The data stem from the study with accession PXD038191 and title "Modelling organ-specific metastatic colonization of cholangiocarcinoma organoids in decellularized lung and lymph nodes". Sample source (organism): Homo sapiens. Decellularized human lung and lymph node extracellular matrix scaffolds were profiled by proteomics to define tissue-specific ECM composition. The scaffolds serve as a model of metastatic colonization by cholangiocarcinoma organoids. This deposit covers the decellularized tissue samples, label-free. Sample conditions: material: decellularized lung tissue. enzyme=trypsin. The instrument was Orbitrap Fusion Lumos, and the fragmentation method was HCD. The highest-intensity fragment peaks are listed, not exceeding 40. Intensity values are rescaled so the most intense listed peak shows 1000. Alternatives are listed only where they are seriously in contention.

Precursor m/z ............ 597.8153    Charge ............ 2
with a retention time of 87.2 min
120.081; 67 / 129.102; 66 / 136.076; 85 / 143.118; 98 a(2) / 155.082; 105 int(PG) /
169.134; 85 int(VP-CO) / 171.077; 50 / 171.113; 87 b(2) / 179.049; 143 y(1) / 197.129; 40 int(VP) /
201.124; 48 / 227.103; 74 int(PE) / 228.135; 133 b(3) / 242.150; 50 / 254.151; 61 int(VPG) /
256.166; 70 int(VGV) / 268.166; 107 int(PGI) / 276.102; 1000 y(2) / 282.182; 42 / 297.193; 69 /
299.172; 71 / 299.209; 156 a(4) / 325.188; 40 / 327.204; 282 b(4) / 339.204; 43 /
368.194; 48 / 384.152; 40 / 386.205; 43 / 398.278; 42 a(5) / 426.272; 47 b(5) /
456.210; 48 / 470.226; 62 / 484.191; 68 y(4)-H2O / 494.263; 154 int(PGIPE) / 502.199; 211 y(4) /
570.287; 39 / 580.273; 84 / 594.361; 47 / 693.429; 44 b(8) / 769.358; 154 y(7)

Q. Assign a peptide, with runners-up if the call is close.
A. AVGVVPGIPEPC(+57.02)
Confidence: 99%

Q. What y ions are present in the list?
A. y1, y2, y4 and y7.